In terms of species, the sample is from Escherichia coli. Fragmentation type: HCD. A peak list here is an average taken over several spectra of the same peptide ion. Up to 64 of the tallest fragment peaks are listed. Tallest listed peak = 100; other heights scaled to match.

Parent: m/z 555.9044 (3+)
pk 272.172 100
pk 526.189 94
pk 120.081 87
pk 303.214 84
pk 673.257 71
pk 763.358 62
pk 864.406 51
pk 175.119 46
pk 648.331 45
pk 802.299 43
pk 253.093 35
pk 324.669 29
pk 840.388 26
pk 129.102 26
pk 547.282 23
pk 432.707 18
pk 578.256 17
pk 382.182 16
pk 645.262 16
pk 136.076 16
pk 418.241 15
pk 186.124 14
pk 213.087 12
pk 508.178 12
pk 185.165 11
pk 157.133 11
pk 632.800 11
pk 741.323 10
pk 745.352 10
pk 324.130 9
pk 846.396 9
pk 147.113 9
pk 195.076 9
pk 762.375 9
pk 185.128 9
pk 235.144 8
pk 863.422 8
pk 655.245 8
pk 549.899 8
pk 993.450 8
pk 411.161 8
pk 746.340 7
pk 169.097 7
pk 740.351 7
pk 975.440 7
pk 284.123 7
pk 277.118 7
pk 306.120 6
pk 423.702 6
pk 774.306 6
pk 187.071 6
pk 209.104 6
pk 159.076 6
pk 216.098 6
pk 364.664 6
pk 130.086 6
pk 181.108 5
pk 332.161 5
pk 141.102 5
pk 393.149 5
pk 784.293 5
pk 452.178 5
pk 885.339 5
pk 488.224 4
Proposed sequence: HDASDFETN[Deamidated]TEDKR - confident, 99%
Modifications: deamidation on N9 | Molecular formula: C67H100N20O30 | Calculated mass: 1664.6914 Da | Protein: Disulfide-bond oxidoreductase YghU (yghU, Q46845) | Protein positions: 273-286 | Species: Escherichia coli
Assigned peaks:
pk 272.172 100 ?
pk 526.189 94 b5
pk 120.081 87 F immonium
pk 303.214 84 y2
pk 673.257 71 b6
pk 763.358 62 y6
pk 864.406 51 y7
pk 175.119 46 y1
pk 648.331 45 y5
pk 802.299 43 b7
pk 253.093 35 b2
pk 324.669 29 y5++
pk 840.388 26 ?
pk 129.102 26 ?
pk 547.282 23 y4
pk 432.707 18 y7++
pk 578.256 17 ?
pk 382.182 16 y6++
pk 645.262 16 a6
pk 136.076 16 ?
pk 418.241 15 y3
pk 186.124 14 ?
pk 213.087 12 ?
pk 508.178 12 b5-H2O
pk 185.165 11 ?
pk 157.133 11 ?
pk 632.800 11 ?
pk 741.323 10 ?
pk 745.352 10 y6-H2O
pk 324.130 9 b3
pk 846.396 9 y7-H2O
pk 147.113 9 ?
pk 195.076 9 ?
pk 762.375 9 ?
pk 185.128 9 ?
pk 235.144 8 ?
pk 863.422 8 ?
pk 655.245 8 b6-H2O
pk 549.899 8 precursor-H2O+++
pk 993.450 8 y8
pk 411.161 8 b4
pk 746.340 7 ?
pk 169.097 7 ?
pk 740.351 7 ?
pk 975.440 7 y8-H2O
pk 284.123 7 ?
pk 277.118 7 internal-FE
pk 306.120 6 b3-H2O
pk 423.702 6 y7-H2O++
pk 774.306 6 a7
pk 187.071 6 internal-DA
pk 209.104 6 ?
pk 159.076 6 internal-AS
pk 216.098 6 ?
pk 364.664 6 ?
pk 130.086 6 ?
pk 181.108 5 ?
pk 332.161 5 ?
pk 141.102 5 ?
pk 393.149 5 b4-H2O
pk 784.293 5 b7-H2O
pk 452.178 5 b8++
pk 885.339 5 b8-H2O
pk 488.224 4 y8-H2O++